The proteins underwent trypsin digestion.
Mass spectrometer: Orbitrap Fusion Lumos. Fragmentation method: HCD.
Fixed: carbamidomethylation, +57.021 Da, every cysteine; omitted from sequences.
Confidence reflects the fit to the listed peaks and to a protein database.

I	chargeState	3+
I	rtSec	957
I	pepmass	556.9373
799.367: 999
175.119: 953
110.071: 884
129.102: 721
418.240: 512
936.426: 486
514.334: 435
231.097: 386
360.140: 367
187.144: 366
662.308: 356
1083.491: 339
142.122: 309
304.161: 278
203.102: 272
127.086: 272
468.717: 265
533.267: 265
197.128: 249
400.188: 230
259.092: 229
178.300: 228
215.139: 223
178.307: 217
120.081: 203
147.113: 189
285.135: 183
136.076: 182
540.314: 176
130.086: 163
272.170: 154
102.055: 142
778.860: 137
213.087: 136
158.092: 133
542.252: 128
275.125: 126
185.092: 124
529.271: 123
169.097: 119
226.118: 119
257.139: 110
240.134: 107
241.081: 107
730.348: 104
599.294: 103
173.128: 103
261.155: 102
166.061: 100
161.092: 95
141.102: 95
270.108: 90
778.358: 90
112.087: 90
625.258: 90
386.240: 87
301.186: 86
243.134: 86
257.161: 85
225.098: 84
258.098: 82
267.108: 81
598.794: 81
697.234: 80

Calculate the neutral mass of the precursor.
1667.790 Da, i.e. (m/z − 1.00728) × 3.

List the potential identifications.
ITEEIFHHEDKDR, very high, 99%

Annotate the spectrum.
- y6+, 799.367
- y1+, 175.119
- imm. H, 110.071
- y3+, 418.240
- y7+, 936.426
- internal-TE, 231.097
- internal-TEE, 360.140
- a2+, 187.144
- y5+, 662.308
- y8+, 1083.491
- internal-TE-CO, 203.102
- y7++, 468.717
- y4+, 533.267
- b2-H2O+, 197.128
- y6++, 400.188
- internal-EE, 259.092
- b2+, 215.139
- imm. F, 120.081
- internal-FH, 285.135
- imm. E, 102.055
- y12++ M+1, 778.860
- internal-TE-H2O, 213.087
- y1-NH3+, 158.092
- y8++, 542.252
- internal-HH, 275.125
- internal-FH-CO, 257.139
- internal-EE-H2O, 241.081
- y9++ M+1, 599.294
- y12++, 778.358
- imm. R-NH3, 112.087
- internal-EI, 243.134
- internal-HE, 267.108
- y9++, 598.794

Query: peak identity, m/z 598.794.
The ion observed at m/z 598.794 is y9++. It represents the last 9 residues (IFHHEDKDR), charge 2+.